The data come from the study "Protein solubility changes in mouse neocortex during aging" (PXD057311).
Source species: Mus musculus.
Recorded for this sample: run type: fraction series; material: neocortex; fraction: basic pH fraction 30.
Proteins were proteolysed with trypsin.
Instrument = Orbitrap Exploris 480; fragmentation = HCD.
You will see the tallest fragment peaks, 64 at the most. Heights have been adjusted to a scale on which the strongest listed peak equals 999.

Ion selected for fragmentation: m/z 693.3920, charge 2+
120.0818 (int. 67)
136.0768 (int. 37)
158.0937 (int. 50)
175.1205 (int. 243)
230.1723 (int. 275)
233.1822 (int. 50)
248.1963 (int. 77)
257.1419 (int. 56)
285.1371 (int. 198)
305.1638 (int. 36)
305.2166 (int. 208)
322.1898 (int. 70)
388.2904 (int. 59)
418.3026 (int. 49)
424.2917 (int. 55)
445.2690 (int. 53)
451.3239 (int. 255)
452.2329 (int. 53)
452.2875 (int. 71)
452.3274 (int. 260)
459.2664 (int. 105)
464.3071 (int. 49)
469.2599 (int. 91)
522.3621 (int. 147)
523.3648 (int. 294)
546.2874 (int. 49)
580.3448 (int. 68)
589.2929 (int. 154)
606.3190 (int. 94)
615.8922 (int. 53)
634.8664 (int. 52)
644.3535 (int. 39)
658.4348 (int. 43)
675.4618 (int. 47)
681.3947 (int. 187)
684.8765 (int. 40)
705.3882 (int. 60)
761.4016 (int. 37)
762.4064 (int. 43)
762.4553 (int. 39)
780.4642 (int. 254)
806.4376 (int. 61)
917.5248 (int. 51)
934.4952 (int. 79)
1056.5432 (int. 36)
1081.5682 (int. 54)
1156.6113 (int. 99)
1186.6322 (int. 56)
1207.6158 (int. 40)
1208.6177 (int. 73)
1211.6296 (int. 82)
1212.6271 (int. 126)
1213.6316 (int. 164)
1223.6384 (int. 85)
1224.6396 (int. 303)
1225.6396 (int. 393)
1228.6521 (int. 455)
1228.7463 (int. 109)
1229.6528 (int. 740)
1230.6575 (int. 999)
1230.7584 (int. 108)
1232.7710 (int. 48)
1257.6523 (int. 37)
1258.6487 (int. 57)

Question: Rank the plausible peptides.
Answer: [+304.2071]-FQTVHFFR (confidence 99%)

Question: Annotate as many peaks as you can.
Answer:
imm F 120.0818
y1-NH3 158.0937
y1 175.1205
y2-NH3 305.1638
whole tag 305.2166
y2 322.1898
a1 424.2917
y3-NH3 452.2329
b1 452.2875
b5(2+) 459.2664
y3 469.2599
b2 580.3448
y4-NH3 589.2929
y4 606.3190
b3 681.3947
p-NH3(2+) 684.8765
y5 705.3882
b4-H2O 762.4553
b4 780.4642
y6 806.4376
b5 917.5248
y7 934.4952

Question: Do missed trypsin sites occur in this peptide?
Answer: It has none.